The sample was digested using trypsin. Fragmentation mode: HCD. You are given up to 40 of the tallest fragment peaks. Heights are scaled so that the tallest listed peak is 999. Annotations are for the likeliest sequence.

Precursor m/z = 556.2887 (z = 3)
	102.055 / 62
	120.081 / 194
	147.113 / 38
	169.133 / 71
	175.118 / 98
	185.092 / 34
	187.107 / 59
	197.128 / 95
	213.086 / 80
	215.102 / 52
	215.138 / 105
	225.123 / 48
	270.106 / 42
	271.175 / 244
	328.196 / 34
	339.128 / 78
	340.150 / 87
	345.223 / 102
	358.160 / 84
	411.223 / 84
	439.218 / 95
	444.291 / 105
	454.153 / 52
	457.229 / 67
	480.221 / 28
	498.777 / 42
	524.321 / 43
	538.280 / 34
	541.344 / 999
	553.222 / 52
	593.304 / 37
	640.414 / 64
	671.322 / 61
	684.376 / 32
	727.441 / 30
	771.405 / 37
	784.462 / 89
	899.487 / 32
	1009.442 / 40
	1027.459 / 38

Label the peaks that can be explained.
102.055  a1
169.133  internal VP-CO
175.118  y1
185.092  internal DP-CO
187.107  internal SV
197.128  internal VP
213.086  internal DP
215.102  internal DV
215.138  a2
225.123  b2-H2O
270.106  internal PDG
271.175  y5^2
328.196  y3-NH3
340.150  b3-H2O
345.223  y3
358.160  b3
411.223  internal VVDP
439.218  b4-H2O
444.291  y4
457.229  b4
498.777  y10^2
524.321  y5-NH3
538.280  b5-H2O
541.344  y5
640.414  y6
671.322  b6
727.441  y7
784.462  y8
899.487  y9
1009.442  b10-H2O
1027.459  b10

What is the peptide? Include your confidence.
ELDVVDPDGSVPVGLR [90%]

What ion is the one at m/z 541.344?
m/z 541.344 is identified as y5, representing the last 5 residues (PVGLR), charge 1+.

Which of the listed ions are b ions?
b3, b4, b6 and b10.

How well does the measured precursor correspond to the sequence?
The error is -7.8 ppm relative to the theoretical m/z of 556.2931.

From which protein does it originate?
Leiomodin-1 (LMOD1, P29536), residues 35 to 50.